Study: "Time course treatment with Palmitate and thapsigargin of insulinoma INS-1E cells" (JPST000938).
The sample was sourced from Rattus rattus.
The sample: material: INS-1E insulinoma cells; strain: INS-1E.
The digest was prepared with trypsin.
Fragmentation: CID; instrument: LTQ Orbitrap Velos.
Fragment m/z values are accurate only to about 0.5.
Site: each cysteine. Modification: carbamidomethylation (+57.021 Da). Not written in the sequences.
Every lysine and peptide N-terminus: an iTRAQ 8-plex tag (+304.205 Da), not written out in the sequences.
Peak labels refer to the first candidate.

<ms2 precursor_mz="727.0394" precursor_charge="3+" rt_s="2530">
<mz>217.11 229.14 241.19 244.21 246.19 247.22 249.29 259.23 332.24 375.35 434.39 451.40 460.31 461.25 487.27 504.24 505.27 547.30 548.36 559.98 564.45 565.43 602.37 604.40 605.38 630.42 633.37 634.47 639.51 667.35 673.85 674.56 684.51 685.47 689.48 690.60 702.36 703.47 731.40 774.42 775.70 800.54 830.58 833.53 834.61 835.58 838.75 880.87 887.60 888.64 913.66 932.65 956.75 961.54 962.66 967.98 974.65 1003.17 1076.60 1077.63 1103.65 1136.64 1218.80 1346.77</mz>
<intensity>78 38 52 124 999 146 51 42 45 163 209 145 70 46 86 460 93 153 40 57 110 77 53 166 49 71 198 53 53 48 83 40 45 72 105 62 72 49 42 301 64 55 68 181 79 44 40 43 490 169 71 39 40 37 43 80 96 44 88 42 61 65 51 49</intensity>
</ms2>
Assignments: 229.14: y2-NH3; 246.19: y2; 375.35: y3; 434.39: b1; 487.27: y4-NH3; 504.24: y4; 505.27: y4 isotope; 547.30: b2; 548.36: b2 isotope; 604.40: b3; 605.38: b3 isotope; 633.37: y5; 634.47: y5 isotope; 673.85: b10++; 689.48: a4; 702.36: y6-H2O; 774.42: b5 or b12++; 833.53: y7; 834.61: y7 isotope; 887.60: b6; 888.64: b6 isotope; 961.54: y8; 974.65: b7; 1003.17: b16++; 1076.60: y9; 1077.63: y9 isotope; 1103.65: b8; 1218.80: b9; 1346.77: b10
Peptide matches: {"ELGLGLSEDQISEEEAR": 0.99}
Mods: only the fixed ones
Mass error: +0.2 ppm
Matched intensity: 68%
Bonds covered: 13 of 16
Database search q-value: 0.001
Observed mass: 2178.096 Da
Residues whose order the peaks leave open: L4-L6, I11-S12